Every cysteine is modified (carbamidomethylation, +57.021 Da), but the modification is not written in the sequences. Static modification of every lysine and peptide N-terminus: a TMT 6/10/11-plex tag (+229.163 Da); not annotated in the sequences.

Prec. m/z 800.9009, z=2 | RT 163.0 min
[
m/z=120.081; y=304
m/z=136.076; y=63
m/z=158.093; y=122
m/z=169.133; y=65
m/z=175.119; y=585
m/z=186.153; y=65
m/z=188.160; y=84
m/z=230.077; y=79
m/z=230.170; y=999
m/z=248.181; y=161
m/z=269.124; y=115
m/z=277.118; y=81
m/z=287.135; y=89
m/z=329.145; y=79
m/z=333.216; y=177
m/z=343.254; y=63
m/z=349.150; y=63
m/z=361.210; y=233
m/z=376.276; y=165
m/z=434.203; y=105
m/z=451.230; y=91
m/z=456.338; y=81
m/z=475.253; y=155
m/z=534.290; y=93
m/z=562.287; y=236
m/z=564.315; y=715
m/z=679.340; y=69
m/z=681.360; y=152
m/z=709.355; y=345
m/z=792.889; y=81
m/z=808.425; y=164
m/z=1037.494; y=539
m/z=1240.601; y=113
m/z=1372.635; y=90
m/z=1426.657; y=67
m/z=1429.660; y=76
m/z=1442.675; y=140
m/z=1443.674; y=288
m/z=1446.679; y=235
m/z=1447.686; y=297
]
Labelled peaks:
y1 +R	175.119
y3 +FE	451.230
y4 +I	564.315
y5 +D	679.340
y10	1240.601
b1 +M	361.210
b2 +N	475.253
b3 +S	562.287
b4 +F	709.355
b5 +V	808.425
b7 +ND	1037.494
y1-17	158.093
y2-17	287.135
y3-17	434.203
a1	333.216
a3	534.290
a4	681.360
int ND	230.077
int FE	277.118
int VND	329.145
int NSF	349.150
immonium F	120.081
whole tag	230.170
Possible peptides:
1) MNSFVNDIFER: 99%
PTMs: only the fixed ones
Monoisotopic mass: 1599.7918 Da
Mass error: -2.9 ppm
Precursor neutral mass: 1599.787 Da
Peptide ends: one end was not made by the enzyme

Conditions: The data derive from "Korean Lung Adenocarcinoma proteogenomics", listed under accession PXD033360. Species: Homo sapiens. Sample conditions: material: lung tissue; clinical group: never-smoker lung adenocarcinoma without EGFR or ALK alteration; extract: tryptic peptides, high-pH reversed-phase fraction, global proteome; fraction: 5. Protein cleavage by trypsin. Instrument and fragmentation method: Q Exactive, HCD.